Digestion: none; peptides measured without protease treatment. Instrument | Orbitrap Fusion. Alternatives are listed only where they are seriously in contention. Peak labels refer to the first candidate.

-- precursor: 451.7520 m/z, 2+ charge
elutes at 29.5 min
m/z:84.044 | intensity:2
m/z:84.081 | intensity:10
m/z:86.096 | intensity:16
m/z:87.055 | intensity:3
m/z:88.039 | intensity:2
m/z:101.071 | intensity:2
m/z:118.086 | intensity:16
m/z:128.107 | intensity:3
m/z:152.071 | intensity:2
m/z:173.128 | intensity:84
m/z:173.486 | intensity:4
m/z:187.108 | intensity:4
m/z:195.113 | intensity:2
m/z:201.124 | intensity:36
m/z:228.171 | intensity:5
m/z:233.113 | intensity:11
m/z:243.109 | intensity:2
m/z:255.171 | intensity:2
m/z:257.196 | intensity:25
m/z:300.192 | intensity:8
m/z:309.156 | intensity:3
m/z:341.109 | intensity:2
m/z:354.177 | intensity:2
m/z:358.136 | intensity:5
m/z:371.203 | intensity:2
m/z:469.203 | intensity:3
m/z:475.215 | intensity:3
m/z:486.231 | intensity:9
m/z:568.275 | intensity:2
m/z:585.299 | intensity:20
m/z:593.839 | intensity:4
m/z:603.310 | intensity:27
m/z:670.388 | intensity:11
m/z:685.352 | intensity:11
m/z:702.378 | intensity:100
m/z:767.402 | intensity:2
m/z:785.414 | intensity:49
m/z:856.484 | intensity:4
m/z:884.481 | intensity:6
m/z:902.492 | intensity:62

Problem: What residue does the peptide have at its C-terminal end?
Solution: Valine (V).

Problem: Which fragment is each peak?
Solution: {"imm(Q-NH3)": 84.044, "imm(K-NH3)": 84.081, "imm(L/I)": 86.096, "imm(D)": 88.039, "imm(Q)": 101.071, "y1": 118.086, "a2": 173.128, "b2": 201.124, "internal-VK": 228.171, "y2": 233.113, "internal-GGQ": 243.109, "b3": 300.192, "internal-GGQD": 358.136, "internal-KGGQ": 371.203, "y5": 475.215, "y6-H2O": 585.299, "y6": 603.310, "b7": 670.388, "y7-NH3": 685.352, "y7": 702.378, "b8-H2O": 767.402, "b8": 785.414, "precursor": 902.492}

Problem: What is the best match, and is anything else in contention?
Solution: SLVKGGQDV
Estimated confidence: 0.99

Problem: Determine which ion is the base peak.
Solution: m/z 702.378 is due to y7, that is, the last 7 residues (VKGGQDV), charge 1+.

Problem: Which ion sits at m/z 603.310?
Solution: You are looking at y6 at m/z 603.310, which corresponds to the last 6 residues (KGGQDV), charge 1+.

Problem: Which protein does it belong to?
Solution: DNA primase small subunit (PRIM1, P49642), residues 190 to 198.